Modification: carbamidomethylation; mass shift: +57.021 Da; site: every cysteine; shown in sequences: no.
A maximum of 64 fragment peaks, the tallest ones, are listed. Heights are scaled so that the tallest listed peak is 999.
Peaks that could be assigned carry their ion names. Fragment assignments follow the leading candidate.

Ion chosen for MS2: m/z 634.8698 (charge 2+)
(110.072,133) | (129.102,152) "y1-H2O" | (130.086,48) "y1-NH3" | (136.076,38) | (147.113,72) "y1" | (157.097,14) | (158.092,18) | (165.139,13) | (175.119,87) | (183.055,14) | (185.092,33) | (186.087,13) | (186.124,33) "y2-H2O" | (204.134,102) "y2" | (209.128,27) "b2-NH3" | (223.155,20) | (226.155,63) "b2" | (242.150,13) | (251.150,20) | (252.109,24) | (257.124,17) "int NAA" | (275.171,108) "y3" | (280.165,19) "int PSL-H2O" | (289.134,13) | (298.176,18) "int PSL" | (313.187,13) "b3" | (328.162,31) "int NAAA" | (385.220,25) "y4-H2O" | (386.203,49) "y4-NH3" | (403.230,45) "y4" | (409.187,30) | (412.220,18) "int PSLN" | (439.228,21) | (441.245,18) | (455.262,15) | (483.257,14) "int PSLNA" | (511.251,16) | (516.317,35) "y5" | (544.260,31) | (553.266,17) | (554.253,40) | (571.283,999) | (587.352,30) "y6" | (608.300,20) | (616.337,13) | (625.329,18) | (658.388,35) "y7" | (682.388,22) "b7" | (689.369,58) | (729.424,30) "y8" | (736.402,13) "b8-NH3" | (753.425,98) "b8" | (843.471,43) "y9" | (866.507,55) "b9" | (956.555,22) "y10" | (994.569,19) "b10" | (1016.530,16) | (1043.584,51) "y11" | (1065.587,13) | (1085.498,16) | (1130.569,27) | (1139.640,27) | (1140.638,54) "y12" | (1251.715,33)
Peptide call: KPSLNAAAIQAGK
Match probability: 99%
Competing matches: none
Chemical formula: C55H97N17O17
Matched intensity: 42%
Bonds covered: 12 of 12
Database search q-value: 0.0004
Neutral mass: 1267.725 Da
Order not fixed by the main ion series: none

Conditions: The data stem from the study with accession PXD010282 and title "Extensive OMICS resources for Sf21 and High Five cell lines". Organisms in this study: Spodoptera frugiperda and Trichoplusia ni. Conditions of this sample: strain: Sf21; material: cells; extract: tryptic peptides, high pH reversed-phase prefractionated; method: MaxQuant Andromeda peak list, HCD FTMS. Cleavage enzyme: trypsin. Charge deconvolution was applied to those fragments whose charge was readable.